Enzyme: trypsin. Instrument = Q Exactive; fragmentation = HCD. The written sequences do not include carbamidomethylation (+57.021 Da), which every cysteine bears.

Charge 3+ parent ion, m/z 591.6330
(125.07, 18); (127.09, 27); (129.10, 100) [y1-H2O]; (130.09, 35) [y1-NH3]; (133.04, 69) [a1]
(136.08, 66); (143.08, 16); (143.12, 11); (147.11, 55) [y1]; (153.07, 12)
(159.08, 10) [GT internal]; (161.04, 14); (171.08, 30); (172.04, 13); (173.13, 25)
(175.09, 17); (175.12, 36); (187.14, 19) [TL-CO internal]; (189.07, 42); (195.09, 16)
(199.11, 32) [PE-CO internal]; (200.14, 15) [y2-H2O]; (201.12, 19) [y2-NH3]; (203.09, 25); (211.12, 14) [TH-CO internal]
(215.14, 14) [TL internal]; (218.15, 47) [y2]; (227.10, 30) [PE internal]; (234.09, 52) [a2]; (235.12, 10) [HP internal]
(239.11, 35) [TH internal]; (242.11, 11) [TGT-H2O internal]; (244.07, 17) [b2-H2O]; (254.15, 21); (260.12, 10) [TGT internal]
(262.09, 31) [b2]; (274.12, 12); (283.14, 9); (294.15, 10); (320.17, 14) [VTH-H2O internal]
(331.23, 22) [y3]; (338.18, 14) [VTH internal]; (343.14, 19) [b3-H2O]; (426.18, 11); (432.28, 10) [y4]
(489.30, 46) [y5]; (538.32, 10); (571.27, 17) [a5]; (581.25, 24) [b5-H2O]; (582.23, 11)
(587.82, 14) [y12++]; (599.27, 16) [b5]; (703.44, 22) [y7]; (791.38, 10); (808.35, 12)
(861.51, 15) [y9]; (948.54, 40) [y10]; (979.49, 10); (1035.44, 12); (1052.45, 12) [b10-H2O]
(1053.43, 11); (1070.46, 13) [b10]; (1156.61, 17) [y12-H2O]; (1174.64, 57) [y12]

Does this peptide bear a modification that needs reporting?
None.

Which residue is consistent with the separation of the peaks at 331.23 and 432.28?
For a gap of 101.05, the match is threonine (T), with residue mass 101.05.

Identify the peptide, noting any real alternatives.
CTVTHPESGTLTGTIAK
Confidence in the match: very strong
Competing matches: n/a

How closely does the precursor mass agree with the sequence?
The calculated m/z comes out at 591.6331, for an error of -0.2 ppm.